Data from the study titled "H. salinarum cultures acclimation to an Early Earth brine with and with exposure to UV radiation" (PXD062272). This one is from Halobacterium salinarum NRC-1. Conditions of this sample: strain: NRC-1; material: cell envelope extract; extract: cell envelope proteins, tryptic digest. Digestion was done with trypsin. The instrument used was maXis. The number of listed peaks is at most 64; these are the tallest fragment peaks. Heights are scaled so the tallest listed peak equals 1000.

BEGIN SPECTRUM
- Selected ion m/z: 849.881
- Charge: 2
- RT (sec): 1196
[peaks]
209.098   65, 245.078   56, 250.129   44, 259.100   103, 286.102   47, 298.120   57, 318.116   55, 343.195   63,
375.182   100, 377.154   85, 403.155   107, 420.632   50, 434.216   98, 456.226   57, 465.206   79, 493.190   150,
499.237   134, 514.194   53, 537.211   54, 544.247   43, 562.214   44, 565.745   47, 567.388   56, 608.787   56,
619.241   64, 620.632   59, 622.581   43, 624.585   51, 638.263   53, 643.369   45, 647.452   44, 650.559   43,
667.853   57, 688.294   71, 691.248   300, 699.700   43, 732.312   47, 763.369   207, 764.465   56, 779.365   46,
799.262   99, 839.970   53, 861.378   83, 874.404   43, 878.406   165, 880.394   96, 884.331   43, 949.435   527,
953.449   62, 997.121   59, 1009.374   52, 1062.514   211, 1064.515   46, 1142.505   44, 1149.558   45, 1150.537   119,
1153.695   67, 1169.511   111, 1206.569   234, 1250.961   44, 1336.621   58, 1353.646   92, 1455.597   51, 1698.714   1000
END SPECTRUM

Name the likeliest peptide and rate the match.
TDEFGSLADSIEQMR, probability 0.99

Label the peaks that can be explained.
949.44 (y8), 1206.57 (y11), 1062.51 (y9), 763.37 (y6), 878.41 (y7), 493.19 (b4), 434.22 (y3), 1353.65 (y12), 861.38 (y7-NH3), 619.24 (b6-H2O), 1336.62 (y12-NH3), 732.31 (b7-H2O), 1149.56 (y10)

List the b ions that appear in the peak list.
b4.

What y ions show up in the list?
y3, y6, y7, y8, y9, y10, y11 and y12.